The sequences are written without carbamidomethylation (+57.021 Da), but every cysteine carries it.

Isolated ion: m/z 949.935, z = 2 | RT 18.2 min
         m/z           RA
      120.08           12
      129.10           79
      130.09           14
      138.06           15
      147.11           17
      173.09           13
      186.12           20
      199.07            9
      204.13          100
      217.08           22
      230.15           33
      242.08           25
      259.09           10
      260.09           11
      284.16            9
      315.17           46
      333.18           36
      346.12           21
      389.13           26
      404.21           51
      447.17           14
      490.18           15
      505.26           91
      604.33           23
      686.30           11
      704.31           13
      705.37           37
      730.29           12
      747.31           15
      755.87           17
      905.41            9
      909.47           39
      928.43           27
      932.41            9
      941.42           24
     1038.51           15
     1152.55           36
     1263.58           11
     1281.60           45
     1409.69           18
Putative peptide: [+43.0058]-SEETKENEGFTVTAEGK
ID confidence: probable, 90%
Modified residues: carbamylation on the N-terminus
Formula: C78H123N21O34
Calculated monoisotopic mass: 1897.8541 Da
Explained intensity: 81%
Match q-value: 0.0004
Source protein: Complement C3 (C3, P01024)
Measured neutral mass: 1897.855 Da
Residues the ladder does not order: S1-E2, G9-T11
Ion assignments:
m/z 147.11: y1
m/z 204.13: y2
m/z 333.18: y3
m/z 404.21: y4
m/z 505.26: y5
m/z 604.33: y6
m/z 909.47: y9
m/z 1038.51: y10
m/z 1152.55: y11
m/z 1281.60: y12
m/z 1409.69: y13
m/z 755.87: y14++
m/z 260.09: b2
m/z 389.13: b3
m/z 490.18: b4
m/z 747.31: b6
m/z 129.10: y1-H2O
m/z 130.09: y1-NH3
m/z 186.12: y2-H2O
m/z 315.17: y3-H2O
m/z 1263.58: y12-H2O
m/z 242.08: b2-H2O
m/z 730.29: b6-NH3
m/z 941.42: precursor-NH3++
m/z 173.09: internal TA
m/z 230.15: internal TK
m/z 259.09: internal EE
m/z 120.08: Imm-F

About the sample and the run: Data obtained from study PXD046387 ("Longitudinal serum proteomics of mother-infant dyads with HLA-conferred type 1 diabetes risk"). The sample comes from Homo sapiens. Serum diluted in 8 M urea, reduced (DTT), alkylated (IAA), trypsin digested, SepPak desalted; 500 ng on EASY-nLC 1200 with 40 cm C18 column, Q Exactive HF, data-dependent top-15 HCD. The proteins were cleaved with trypsin. Mass spectrometer: Q Exactive HF. Fragmentation method: HCD.